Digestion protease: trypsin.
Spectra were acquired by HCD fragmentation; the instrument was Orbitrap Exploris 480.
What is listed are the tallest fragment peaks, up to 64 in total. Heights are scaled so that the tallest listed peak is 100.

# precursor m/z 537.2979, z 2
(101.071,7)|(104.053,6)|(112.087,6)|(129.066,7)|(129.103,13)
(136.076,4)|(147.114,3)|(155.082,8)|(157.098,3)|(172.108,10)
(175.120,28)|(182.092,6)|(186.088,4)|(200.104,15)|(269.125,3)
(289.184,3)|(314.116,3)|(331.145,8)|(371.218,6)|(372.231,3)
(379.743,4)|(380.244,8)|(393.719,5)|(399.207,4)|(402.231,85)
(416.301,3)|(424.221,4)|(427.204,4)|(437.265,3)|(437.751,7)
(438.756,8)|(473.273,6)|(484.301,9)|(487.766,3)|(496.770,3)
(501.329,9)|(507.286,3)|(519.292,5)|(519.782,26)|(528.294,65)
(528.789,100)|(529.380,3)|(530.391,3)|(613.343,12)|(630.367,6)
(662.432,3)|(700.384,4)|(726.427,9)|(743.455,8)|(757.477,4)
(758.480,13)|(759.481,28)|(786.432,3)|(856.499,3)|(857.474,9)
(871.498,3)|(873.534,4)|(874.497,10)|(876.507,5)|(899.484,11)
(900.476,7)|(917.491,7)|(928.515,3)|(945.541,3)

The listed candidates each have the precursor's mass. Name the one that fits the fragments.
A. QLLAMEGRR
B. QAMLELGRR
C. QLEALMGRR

Choice B (QAMLELGRR).

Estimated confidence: secure
Matched peaks:
175.12: y1
501.33: y4
630.37: y5
743.46: y6
372.23: y6 2+
874.50: y7
437.75: y7 2+
945.54: y8
473.27: y8 2+
200.10: b2
331.15: b3
899.48: b8
371.22: y3-NH3
484.30: y4-NH3
613.34: y5-NH3
726.43: y6-NH3
857.47: y7-NH3
928.52: y8-NH3
182.09: b2-H2O
314.12: b3-NH3
427.20: b4-NH3
101.07: a1
172.11: a2
528.29: parent-H2O 2+
528.79: parent-NH3 2+
104.05: imm(M)
112.09: imm(R-NH3)